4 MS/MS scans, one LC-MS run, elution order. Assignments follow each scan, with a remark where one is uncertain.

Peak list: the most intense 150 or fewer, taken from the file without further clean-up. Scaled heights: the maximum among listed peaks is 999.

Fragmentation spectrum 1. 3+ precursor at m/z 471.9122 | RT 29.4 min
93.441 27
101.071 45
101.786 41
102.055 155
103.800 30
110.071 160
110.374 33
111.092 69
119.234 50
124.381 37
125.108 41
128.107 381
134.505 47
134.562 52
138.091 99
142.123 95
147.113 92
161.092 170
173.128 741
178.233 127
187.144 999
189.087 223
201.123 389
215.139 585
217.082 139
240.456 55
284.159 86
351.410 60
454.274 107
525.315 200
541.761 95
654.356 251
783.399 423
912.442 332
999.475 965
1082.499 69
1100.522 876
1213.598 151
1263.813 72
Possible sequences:
#1 VTLTSEEEAH(+57.02)LK | leaning, 70%
Assigned peaks: 102.055: imm(E); 110.071: imm(H); 147.113: y1; 161.092: internal TS-CO; 173.128: a2; 187.144: internal TL-CO; 189.087: internal TS; 201.123: b2; 215.139: internal TL; 217.082: internal SE; 454.274: y3; 525.315: y4; 541.761: y9-H2O 2+; 654.356: y5; 783.399: y6; 912.442: y7; 999.475: y8; 1100.522: y9; 1213.598: y10

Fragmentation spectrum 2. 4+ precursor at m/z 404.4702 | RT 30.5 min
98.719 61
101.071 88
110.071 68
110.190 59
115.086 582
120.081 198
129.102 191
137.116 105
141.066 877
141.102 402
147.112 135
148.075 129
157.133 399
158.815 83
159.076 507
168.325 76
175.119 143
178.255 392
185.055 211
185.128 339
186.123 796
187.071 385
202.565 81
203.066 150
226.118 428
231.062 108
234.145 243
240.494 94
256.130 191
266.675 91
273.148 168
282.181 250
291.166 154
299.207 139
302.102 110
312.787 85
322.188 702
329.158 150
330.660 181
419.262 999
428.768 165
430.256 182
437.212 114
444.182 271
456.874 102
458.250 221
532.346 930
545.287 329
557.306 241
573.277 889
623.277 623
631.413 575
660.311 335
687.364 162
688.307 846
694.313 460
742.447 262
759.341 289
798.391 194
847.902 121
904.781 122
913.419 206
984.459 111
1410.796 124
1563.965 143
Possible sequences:
#1 ADDGRPFPQVIK(+57.02)SK | leaning, 70%
Assigned peaks: 101.071: imm(Q); 120.081: imm(F); 129.102: y1-H2O; 147.112: y1; 159.076: a2; 187.071: b2; 234.145: y2; 266.675: y4 2+; 302.102: b3; 329.158: internal DGR; 419.262: y3; 428.768: y7 2+; 444.182: internal DDGR; 458.250: internal GRPF; 532.346: y4; 631.413: y5; 742.447: y6-NH3; 759.341: b7; 984.459: b9; 1410.796: y12-H2O

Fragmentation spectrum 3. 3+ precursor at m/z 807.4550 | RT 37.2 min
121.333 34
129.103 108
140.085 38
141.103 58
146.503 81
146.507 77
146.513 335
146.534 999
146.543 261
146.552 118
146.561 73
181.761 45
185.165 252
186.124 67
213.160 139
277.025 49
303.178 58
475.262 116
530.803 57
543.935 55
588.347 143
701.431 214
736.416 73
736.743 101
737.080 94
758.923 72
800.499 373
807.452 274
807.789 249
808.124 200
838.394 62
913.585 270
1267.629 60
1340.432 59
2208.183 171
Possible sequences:
#1 IVSGKDYNVTANSRLVIITAGAR at M+2 | fairly confident, 90%
Assigned peaks: 185.165: a2; 213.160: b2; 303.178: y3; 475.262: y5; 588.347: y6; 701.431: y7; 800.499: y8; 913.585: y9

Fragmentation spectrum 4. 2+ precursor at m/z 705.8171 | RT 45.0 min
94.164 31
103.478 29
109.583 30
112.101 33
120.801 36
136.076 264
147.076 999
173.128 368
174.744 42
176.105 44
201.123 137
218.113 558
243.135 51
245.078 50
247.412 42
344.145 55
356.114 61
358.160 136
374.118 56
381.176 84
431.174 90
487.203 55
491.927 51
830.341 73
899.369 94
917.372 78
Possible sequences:
#1 SIDDLEDELYAQ | confident, 99%
Assigned peaks: 136.076: imm(Y); 147.076: y1; 173.128: a2; 201.123: b2; 218.113: y2; 243.135: internal LE; 245.078: internal ED; 344.145: internal IDD; 358.160: internal DLE; 374.118: internal EDE; 381.176: y3; 431.174: b4; 487.203: internal LEDE; 899.369: b8-H2O; 917.372: b8

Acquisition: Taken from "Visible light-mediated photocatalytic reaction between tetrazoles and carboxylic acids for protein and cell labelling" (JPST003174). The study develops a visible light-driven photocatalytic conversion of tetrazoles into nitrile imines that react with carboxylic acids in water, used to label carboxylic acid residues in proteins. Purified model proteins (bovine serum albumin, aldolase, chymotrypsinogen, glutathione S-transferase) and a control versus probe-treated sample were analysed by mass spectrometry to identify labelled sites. Sample details: material: aldolase protein. The peptides come from proteins digested with trypsin. Dissociation method: HCD.